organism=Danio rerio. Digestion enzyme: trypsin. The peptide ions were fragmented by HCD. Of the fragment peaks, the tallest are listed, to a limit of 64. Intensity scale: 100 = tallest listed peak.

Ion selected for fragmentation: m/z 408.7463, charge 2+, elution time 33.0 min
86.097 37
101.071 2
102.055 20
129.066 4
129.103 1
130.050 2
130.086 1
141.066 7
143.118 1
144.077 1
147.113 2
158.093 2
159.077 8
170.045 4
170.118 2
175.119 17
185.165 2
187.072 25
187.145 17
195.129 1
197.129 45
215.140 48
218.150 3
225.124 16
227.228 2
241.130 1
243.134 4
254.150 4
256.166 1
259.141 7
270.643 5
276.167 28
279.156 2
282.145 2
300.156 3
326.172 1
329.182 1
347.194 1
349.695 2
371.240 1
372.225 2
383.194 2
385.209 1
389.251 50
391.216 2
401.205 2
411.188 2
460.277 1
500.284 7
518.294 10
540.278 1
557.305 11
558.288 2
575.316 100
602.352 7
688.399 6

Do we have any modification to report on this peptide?
No modifications to list.

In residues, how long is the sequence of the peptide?
Number of residues: 8.

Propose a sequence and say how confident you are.
TIAALEAK
Confidence: confident

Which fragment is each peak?
b2: 215.140
b2-H2O: 197.129
imm L/I: 86.097
imm E: 102.055
a2: 187.145
y6: 602.352
y2: 218.150
y1: 147.113
y1-H2O: 129.103
internal AALE: 385.209
y1-NH3: 130.086
y4: 460.277
internal IAA: 256.166
y3: 347.194
y3-H2O: 329.182

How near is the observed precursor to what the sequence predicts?
+3.4 ppm, based on a calculated m/z of 408.7449.